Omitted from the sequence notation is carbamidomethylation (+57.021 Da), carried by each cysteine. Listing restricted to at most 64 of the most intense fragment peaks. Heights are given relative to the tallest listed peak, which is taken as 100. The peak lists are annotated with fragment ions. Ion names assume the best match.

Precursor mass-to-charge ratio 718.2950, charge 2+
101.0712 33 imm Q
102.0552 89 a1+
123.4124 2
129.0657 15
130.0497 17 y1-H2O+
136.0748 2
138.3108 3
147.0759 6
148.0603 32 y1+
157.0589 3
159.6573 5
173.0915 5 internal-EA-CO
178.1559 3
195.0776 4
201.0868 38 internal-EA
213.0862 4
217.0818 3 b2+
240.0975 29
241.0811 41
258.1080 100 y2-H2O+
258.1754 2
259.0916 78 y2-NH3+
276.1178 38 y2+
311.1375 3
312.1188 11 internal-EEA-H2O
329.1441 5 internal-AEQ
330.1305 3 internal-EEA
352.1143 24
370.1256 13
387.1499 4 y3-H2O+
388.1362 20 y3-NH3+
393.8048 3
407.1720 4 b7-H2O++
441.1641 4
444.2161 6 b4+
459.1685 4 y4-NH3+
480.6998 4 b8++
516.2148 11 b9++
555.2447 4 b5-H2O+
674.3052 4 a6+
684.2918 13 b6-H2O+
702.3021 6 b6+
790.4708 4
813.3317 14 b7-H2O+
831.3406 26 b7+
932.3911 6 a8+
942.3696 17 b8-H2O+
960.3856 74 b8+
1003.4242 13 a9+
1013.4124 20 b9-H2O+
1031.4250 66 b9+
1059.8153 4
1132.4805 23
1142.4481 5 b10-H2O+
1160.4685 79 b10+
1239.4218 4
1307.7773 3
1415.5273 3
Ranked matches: {"ESAREEEEAEQE": 0.99}
Modifications: none
Molecular formula: C55H86N16O29
Error: +0.5 ppm
Matched intensity: 81%
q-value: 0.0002
Protein match: Neurosecretory protein VGF (VGF, O15240)
Position in protein: 359-370
Organism: Homo sapiens
Specificity: one end was not made by the enzyme
Order not shown by the fragments: E1-S2, A3-R4

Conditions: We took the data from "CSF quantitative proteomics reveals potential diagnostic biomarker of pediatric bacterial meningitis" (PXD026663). organism=Homo sapiens. The sample: material: cerebrospinal fluid. Protease used: trypsin. The data come from Q Exactive. Where isotope peaks gave a fragment's charge, it was converted to its singly charged m/z.